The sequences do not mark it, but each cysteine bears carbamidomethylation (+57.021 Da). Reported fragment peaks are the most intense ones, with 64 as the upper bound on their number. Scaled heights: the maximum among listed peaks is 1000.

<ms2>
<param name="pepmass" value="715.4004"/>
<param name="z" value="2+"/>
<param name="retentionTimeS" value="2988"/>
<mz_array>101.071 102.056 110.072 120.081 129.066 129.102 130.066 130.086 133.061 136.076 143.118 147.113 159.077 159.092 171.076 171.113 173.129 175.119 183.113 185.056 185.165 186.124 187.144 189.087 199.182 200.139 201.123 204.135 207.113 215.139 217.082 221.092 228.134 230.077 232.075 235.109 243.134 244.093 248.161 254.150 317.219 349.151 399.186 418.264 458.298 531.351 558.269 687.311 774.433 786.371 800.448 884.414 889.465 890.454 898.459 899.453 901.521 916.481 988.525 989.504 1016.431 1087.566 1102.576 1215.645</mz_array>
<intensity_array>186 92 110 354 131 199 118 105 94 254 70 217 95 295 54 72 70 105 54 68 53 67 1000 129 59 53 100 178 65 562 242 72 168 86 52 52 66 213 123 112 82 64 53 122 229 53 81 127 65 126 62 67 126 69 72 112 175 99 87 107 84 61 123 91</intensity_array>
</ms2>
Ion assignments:
- imm E, 102.06
- y1-H2O, 129.10
- y1-NH3, 130.09
- y1, 147.11
- y2-H2O, 186.12
- a2, 187.14
- y2, 204.14
- b2, 215.14
- y3, 317.22
- y4, 418.26
- y5, 531.35
- y7, 774.43
- y8, 889.47
- b8, 899.45
- y9, 988.53
- y10, 1102.58
Match: TIINVDNELTIGK (0.99)
Modifications: none | Share of listed intensity explained: 37% | Bond coverage: 10 of 12 | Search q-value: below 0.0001 | Observed mass: 1428.786 Da | Stretches of unproven order: T1-I2, N7-E8

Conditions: Peptides were generated by digestion with trypsin. The fragmentation method was HCD.